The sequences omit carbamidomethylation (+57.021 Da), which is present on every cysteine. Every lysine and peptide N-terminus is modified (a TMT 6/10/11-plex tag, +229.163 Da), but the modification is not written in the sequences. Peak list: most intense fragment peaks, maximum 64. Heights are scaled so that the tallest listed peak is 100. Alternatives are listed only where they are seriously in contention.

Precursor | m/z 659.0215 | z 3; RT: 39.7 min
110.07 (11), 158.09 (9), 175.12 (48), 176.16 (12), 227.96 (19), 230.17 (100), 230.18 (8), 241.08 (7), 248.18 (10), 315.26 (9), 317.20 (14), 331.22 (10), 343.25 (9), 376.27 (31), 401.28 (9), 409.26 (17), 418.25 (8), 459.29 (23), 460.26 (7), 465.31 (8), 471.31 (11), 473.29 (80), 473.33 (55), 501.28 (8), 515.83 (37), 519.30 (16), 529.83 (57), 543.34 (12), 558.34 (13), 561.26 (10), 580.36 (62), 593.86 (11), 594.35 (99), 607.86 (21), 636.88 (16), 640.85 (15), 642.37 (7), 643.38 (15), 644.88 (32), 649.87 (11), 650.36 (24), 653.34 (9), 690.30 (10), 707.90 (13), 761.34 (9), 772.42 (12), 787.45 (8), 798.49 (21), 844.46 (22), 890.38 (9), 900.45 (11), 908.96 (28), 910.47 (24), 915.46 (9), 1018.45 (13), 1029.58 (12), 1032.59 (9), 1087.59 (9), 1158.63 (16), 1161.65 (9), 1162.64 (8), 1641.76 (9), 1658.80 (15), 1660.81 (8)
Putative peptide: LKEQQQ[Deamidated]AEEQER
Confidence: 99%
PTMs: deamidation on Q6 | Molecular formula: C77[13C]8H141N21[15N]2O30 | Calculated mass: 1974.0424 Da | Mass error: +0.1 ppm | Bond coverage: 8 of 11 | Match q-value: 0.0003 | Protein: Myosin heavy chain 95F (jar, Q01989) | Observed mass: 1974.043 Da | Stretches of unproven order: K2-Q4, Q10-E11
Identified fragments:
110.07 11 ?
158.09 9 y1-NH3
175.12 48 y1
176.16 12 ?
227.96 19 ?
230.17 100 intact tag
230.18 8 ?
241.08 7 ?
248.18 10 ?
315.26 9 a1
317.20 14 ?
331.22 10 ?
343.25 9 b1
376.27 31 ?
401.28 9 ?
409.26 17 ?
418.25 8 ?
459.29 23 ?
460.26 7 ?
465.31 8 ?
471.31 11 ?
473.29 80 ?
473.33 55 ?
501.28 8 ?
515.83 37 ?
519.30 16 ?
529.83 57 ?
543.34 12 b5++
558.34 13 ?
561.26 10 y4
580.36 62 ?
593.86 11 ?
594.35 99 ?
607.86 21 b6++
636.88 16 ?
640.85 15 ?
642.37 7 ?
643.38 15 b7++
644.88 32 ?
649.87 11 ?
650.36 24 ?
653.34 9 p-NH3+++
690.30 10 y5
707.90 13 b8++
761.34 9 y6
772.42 12 b9++
787.45 8 ?
798.49 21 ?
844.46 22 ?
890.38 9 y7
900.45 11 ?
908.96 28 ?
910.47 24 ?
915.46 9 ?
1018.45 13 y8
1029.58 12 ?
1032.59 9 ?
1087.59 9 ?
1158.63 16 ?
1161.65 9 ?
1162.64 8 ?
1641.76 9 ?
1658.80 15 ?
1660.81 8 ?

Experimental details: Derived from Drosophila melanogaster. Experimental condition: material: embryos; time: 18-24 h after egg laying; extract: anti-HA immunoprecipitation; mixed conditions: BRWD3-HA IP and Oregon-R control IP, 3 replicates each. The digesting enzyme was trypsin. The instrument was Orbitrap Fusion, and the fragmentation method was HCD.